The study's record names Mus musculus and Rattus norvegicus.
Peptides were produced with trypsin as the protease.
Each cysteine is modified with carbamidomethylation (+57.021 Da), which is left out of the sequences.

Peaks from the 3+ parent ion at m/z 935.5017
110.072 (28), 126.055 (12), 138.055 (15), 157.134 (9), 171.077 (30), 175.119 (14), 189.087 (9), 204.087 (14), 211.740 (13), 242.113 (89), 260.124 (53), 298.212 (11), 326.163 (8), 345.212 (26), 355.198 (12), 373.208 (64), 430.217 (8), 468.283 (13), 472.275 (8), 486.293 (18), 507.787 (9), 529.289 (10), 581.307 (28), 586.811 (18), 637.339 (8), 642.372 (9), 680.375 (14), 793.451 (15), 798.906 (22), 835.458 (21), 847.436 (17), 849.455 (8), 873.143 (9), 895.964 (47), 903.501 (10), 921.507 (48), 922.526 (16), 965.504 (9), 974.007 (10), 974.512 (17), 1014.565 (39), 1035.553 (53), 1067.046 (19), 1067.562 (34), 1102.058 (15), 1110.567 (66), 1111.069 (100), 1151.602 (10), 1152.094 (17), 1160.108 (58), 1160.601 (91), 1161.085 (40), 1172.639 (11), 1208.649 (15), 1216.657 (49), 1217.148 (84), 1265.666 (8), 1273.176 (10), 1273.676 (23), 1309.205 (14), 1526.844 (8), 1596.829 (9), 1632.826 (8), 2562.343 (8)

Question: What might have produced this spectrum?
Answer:
1. STAILVSWRPPPPETHNGALVGYSVR - confident

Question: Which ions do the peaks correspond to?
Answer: y20^2 iso1 at 1111.069; y21^2 iso1 at 1160.601; b3-H2O at 242.113; y22^2 iso1 at 1217.148; y20^2 at 1110.567; b4 at 373.208; y21^2 at 1160.108; y10 at 1035.553; b3 at 260.124; y22^2 at 1216.657; y9 at 921.507; y17^2 at 895.964; b9 at 1014.565; b2-H2O at 171.077; y5 at 581.307; imm H at 110.072; a4 at 345.212; y12 at 1273.676; y15^2 at 798.906; y19^2 at 1067.046; y11^2 at 586.811; b5 at 486.293; y18^2 iso1 at 974.512; y16^2 at 847.436; y21-NH3^2 iso1 at 1152.094; y7 at 793.451; y20-NH3^2 at 1102.058; y1 at 175.119; y6 at 680.375; b5-H2O at 468.283; b4-H2O at 355.198; internal AIL at 298.212; y11 at 1172.639; y9-H2O at 903.501; y21-NH3^2 at 1151.602; y18^2 at 974.007; internal VSWR at 529.289; y23^2 at 1273.176; b2 at 189.087; y15 at 1596.829; y18-NH3^2 at 965.504; b9^2 at 507.787; y12^2 at 637.339; internal SWR at 430.217

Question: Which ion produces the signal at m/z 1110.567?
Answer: Ion y20^2 is the peak at m/z 1110.567: the last 20 residues (SWRPPPPETHNGALVGYSVR), charge 2+.

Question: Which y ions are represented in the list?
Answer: y1, y5, y6, y7, y9, y10, y11, y12, y15, y16, y17, y18, y19, y20, y21, y22 and y23.

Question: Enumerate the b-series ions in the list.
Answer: b2, b3, b4, b5 and b9.

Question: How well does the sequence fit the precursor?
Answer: The error is +2.3 ppm relative to the theoretical m/z of 935.4996.